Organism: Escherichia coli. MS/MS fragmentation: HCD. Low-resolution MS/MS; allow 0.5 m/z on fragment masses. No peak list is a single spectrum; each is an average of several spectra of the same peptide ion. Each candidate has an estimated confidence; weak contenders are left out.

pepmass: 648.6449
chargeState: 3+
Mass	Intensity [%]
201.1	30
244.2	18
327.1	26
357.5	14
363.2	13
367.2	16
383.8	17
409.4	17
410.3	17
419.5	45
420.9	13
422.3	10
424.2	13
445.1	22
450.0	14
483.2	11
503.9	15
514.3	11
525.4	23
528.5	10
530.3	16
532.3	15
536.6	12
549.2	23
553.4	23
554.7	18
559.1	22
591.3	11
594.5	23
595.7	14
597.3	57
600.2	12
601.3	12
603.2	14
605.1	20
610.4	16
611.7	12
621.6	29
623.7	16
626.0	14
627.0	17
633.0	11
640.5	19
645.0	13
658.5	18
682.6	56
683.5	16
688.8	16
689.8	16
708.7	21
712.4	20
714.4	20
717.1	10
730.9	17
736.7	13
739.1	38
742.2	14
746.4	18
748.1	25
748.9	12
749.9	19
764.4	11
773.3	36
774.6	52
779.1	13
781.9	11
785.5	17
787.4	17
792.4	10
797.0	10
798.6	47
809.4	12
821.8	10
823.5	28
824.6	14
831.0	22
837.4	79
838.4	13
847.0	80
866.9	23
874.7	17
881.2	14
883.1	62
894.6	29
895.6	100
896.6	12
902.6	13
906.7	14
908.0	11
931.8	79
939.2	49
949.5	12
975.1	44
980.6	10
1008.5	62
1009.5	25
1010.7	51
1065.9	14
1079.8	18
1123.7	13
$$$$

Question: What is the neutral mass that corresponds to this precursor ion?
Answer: The value is 1942.913 Da, the product of (m/z − 1.00728) and 3.

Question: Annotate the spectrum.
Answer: y7 = 837.4, y7^2+ = 419.5, b5 = 553.4, b6 +E = 682.6, b8 +PD = 894.6, b9 +N = 1008.5, b11^2+ +VP = 603.2, b14-H2O^2+ = 798.6, y2 or b2 = 244.2, b6 M+1 = 683.5, y7 M+1 = 838.4, b9 M+1 = 1009.5

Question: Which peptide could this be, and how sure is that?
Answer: SRPIVEPDNVPM[Oxidation]DM[Oxidation]SPK
Posterior probability: 95%

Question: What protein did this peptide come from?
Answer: UvrABC system protein B (uvrB, P0A8F8), residues 614 to 630.

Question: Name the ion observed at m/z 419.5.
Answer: The m/z 419.5 peak is y7^2+, meaning the last 7 residues (PMDMSPK), charge 2+.